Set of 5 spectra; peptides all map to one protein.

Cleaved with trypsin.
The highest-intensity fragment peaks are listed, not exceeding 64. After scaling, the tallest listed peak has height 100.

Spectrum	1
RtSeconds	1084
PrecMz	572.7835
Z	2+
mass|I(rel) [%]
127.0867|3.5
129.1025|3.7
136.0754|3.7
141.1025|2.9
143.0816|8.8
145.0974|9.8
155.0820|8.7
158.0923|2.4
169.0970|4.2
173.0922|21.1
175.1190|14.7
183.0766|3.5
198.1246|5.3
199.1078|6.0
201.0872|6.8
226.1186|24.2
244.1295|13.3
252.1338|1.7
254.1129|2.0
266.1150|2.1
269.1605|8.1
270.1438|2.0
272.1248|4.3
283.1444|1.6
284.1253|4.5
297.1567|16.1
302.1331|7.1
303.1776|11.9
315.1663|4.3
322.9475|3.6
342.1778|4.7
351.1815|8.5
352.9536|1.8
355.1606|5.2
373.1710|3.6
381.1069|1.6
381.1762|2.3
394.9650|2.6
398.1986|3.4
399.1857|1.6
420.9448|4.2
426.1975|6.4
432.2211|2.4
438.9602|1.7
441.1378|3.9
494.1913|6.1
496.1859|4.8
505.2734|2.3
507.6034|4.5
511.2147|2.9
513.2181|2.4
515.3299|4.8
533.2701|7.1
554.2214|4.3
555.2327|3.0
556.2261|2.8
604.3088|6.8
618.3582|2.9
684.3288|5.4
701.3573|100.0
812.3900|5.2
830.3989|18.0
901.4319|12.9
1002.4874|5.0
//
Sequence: AATAEPATEGAR
Match confidence: 0.99
Peak assignments: internal PA-CO (141.1025); b2 (143.0816); internal AT-CO (145.0974); internal AT-H2O (155.0820); y1-NH3 (158.0923); internal PA (169.0970); internal AT (173.0922); y1 (175.1190); internal AE-H2O (183.0766); internal AE (201.0872); b3-H2O (226.1186); b3 (244.1295); internal PAT-H2O (252.1338); internal PAT (270.1438); internal TAE-H2O (284.1253); b4-H2O (297.1567); internal TAE (302.1331); y3 (303.1776); b4 (315.1663); y7-H2O++ (342.1778); y7++ (351.1815); internal ATAE (373.1710); internal TAEP (399.1857); b5-H2O (426.1975); y4 (432.2211); y5 (533.2701); y6 (604.3088); y7-NH3 (684.3288); y7 (701.3573); y8-H2O (812.3900); y8 (830.3989); y9 (901.4319); y10 (1002.4874)

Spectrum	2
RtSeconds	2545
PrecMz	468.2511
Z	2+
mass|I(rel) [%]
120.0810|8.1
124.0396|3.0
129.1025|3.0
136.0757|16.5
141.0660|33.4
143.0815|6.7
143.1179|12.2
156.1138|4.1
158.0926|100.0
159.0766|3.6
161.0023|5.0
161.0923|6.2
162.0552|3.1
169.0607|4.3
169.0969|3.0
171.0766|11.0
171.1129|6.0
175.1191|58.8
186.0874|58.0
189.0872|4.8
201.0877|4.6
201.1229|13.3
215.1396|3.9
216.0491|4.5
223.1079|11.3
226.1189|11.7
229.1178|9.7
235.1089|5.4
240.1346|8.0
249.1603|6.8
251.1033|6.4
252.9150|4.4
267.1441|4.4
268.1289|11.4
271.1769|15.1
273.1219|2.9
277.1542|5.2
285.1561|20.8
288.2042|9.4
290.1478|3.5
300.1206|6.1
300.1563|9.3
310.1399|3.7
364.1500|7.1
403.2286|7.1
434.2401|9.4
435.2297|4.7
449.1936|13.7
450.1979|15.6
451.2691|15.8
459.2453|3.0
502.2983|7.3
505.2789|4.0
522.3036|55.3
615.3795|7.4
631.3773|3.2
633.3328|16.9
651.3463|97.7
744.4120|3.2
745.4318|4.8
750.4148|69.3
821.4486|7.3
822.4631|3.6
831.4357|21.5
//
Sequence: NAVEAYIR
Match confidence: 0.99
Peak assignments: imm. Y (136.0757); internal AV-CO (143.1179); a2 (158.0926); b2-NH3 (169.0607); internal AV (171.1129); y1 (175.1191); b2 (186.0874); internal EA (201.0877); internal VE-CO (201.1229); internal VE (229.1178); internal AY (235.1089); internal YI-CO (249.1603); b3-H2O (267.1441); b3-NH3 (268.1289); y2-NH3 (271.1769); internal YI (277.1542); b3 (285.1561); y2 (288.2042); internal AVE (300.1563); internal EAY (364.1500); y3-NH3 (434.2401); y3 (451.2691); parent-H2O++ (459.2453); y4-NH3 (505.2789); y4 (522.3036); y5-H2O (633.3328); y5 (651.3463); y6 (750.4148); y7 (821.4486)

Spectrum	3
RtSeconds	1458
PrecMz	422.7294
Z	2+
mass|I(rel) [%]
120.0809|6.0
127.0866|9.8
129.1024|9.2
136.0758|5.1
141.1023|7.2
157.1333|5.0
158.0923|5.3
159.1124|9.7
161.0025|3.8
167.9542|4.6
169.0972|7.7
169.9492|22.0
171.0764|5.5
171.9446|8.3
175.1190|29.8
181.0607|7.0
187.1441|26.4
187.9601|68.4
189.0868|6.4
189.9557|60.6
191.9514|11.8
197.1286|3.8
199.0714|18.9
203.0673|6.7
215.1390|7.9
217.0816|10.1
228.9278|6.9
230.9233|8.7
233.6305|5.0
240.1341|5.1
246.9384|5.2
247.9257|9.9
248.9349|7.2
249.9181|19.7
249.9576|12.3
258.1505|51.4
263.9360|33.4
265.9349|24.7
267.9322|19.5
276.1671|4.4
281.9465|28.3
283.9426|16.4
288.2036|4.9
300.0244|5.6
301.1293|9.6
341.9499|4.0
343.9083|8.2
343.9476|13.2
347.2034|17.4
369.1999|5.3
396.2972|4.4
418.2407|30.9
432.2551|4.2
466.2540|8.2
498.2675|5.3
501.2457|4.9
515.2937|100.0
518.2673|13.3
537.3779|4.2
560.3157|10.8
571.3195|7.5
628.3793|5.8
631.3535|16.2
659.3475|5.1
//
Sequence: ESLPAATR
Match confidence: 0.99
Peak assignments: y1-NH3 (158.0923); y1 (175.1190); a2 (189.0868); b2-H2O (199.0714); b2 (217.0816); internal PAA (240.1341); y5++ (258.1505); y2 (276.1671); y3 (347.2034); y4 (418.2407); y5-NH3 (498.2675); y5 (515.2937); y6 (628.3793)

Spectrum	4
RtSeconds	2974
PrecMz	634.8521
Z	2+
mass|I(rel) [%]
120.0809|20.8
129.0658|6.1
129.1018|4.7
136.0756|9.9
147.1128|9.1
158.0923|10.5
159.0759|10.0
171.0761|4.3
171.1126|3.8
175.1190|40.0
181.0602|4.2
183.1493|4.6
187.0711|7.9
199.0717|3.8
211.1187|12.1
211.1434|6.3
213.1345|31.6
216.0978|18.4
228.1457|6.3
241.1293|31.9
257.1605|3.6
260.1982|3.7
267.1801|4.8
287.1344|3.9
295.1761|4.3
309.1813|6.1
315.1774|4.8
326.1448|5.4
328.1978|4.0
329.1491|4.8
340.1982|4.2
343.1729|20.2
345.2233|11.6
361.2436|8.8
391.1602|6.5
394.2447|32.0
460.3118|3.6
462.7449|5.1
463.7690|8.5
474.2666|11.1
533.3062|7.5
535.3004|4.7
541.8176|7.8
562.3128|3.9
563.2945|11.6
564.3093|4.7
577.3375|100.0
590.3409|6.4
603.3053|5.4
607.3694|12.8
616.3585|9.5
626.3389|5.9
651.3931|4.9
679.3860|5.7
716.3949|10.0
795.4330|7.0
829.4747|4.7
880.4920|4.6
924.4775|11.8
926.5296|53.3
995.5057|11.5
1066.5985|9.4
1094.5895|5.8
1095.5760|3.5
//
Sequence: DARPLLEEAVR
Match confidence: 0.99
Peak assignments: y1-NH3 (158.0923); a2 (159.0759); internal AV (171.1126); y1 (175.1190); internal PL-CO (183.1493); b2 (187.0711); internal PL (211.1434); internal AR (228.1457); y2-NH3 (257.1605); a3 (315.1774); b3-NH3 (326.1448); y3-NH3 (328.1978); b3 (343.1729); y3 (345.2233); b8++ (462.7449); y8++ (463.7690); y4 (474.2666); y9-NH3++ (533.3062); b5-H2O (535.3004); y9++ (541.8176); y10++ (577.3375); y5 (603.3053); parent-NH3++ (626.3389); y6 (716.3949); b7 (795.4330); y7 (829.4747); b8 (924.4775); y8 (926.5296); b9 (995.5057); b10 (1094.5895)

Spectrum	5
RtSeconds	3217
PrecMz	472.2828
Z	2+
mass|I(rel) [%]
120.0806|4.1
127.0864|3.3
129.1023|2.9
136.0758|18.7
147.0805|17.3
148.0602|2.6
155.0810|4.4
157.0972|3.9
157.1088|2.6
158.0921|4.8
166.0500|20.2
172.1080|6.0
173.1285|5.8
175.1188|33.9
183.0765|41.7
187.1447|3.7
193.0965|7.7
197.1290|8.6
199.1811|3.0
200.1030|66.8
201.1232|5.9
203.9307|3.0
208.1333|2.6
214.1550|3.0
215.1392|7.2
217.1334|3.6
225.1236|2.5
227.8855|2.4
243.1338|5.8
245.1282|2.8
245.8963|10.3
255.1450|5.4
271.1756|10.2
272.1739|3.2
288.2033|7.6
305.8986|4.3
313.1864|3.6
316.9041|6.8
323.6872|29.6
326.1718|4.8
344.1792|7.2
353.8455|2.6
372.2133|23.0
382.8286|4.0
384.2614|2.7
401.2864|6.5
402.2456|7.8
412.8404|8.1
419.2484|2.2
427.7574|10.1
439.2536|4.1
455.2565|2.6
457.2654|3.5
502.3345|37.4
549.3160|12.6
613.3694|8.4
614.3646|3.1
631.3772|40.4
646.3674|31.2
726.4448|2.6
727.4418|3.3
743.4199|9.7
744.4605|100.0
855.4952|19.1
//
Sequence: AQLETLLR
Match confidence: 0.99
Peak assignments: y1-H2O (157.1088); y1-NH3 (158.0921); a2 (172.1080); y1 (175.1188); b2-NH3 (183.0765); internal TL-CO (187.1447); internal TL-H2O (197.1290); b2 (200.1030); internal TL (215.1392); internal LE-H2O (225.1236); internal LE (243.1338); y2-NH3 (271.1756); y2 (288.2033); b3 (313.1864); internal LET-H2O (326.1718); internal LET (344.1792); y3-NH3 (384.2614); y3 (401.2864); y7-H2O++ (427.7574); internal LETL (457.2654); y4 (502.3345); y5-H2O (613.3694); y5 (631.3772); y6-H2O (726.4448); y6 (744.4605); y7-NH3 (855.4952)

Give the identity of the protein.
Uncharacterized protein (PTSG_02304, F2U1T7, Salpingoeca rosetta).